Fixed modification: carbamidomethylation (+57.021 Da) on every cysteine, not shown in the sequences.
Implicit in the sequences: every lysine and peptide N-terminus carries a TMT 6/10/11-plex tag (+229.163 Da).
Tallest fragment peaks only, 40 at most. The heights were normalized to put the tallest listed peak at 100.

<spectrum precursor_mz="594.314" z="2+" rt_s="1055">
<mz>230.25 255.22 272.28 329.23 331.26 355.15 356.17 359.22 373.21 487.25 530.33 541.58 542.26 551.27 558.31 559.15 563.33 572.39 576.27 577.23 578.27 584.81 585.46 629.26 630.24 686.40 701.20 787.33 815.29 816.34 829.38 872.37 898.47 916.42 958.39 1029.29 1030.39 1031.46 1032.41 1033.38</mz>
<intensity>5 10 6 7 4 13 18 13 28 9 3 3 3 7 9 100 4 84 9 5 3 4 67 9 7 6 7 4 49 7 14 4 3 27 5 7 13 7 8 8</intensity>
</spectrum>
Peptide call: EQAAGETPR
Confidence: near certain
Not ruled out: none
Calculated mass: 1186.6145 Da
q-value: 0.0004
Protein match: SH2 domain-containing protein 3C (Sh2d3c, Q9QZS8)
Residues: 502-510
Organism: Mus musculus
Neutral mass: 1186.613 Da
Ion assignments: y2+ (272.28); a1+ (331.26); y3-H2O+ (355.15); y3-NH3+ (356.17); b1+ (359.22); y3+ (373.21); b2+ (487.25); a3+ (530.33); y5-NH3+ (542.26); b3+ (558.31); y5+ (559.15); prec-H2O++ (585.46); b4+ (629.26); b5+ (686.40); y7+ (701.20); a6+ (787.33); b6+ (815.29); b6+ iso1 (816.34); y8+ (829.38); b7-H2O+ (898.47); b7+ (916.42)

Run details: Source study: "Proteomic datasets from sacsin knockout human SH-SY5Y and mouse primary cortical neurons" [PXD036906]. The material is from Mus musculus. Enzyme used for proteolysis: trypsin. Fragmentation by CID. Expect fragment mass errors of up to 0.5 m/z.